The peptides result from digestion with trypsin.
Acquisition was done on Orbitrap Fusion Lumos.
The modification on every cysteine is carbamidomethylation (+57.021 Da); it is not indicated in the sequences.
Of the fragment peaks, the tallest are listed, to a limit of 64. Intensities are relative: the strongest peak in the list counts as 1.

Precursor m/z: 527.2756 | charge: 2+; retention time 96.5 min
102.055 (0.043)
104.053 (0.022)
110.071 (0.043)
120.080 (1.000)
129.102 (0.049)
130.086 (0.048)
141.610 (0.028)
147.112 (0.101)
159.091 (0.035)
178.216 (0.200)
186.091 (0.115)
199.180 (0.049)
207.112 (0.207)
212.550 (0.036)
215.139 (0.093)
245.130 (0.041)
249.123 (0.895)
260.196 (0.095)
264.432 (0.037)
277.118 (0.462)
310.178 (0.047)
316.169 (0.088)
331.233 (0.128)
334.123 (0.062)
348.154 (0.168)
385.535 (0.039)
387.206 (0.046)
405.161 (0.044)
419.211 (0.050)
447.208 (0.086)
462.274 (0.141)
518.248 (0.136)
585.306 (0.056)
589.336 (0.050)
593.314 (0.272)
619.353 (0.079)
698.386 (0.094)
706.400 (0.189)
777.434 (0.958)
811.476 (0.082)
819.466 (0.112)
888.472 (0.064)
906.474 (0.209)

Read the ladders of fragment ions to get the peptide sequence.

At charge 2+, a precursor m/z of 527.2756 gives a neutral mass of 1052.537 Da.

The y series goes from the C-terminus, and its starting value is water plus a proton (19.018):
y1 147.112: +128.094 = K
y2 260.196: +113.084 = L/I
y3 331.233: +71.037 = A
y4 462.274: +131.041 = M
y5 593.314: +131.040 = M
y6 706.400: +113.086 = L/I
y7 777.434: +71.034 = A
y8 906.474: +129.040 = E
End of the y ladder to MH+: 147.07 = F

b ions read from the N-terminal end; the starting point is a proton (1.007):
b2 277.118: +276.111 = a gap that may be E + F (this step gives no order)
b3 348.154: +71.036 = A

The peptide comes out as FEAIMMALK, calculated mass 1052.540 Da. Caveat: nothing in these steps tells L from I.

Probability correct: 0.99
Fragment assignments: 147.11 y1, 260.20 y2, 331.23 y3, 462.27 y4, 593.31 y5, 706.40 y6, 777.43 y7, 906.47 y8, 277.12 b2, 348.15 b3, 129.10 y1-H2O, 130.09 y1-NH3, 888.47 y8-H2O, 249.12 a2, 245.13 int. IM, 316.17 int. AIM, 334.12 int. MMA, 447.21 int. AIMM, 102.06 E immonium, 104.05 M immonium, 120.08 F immonium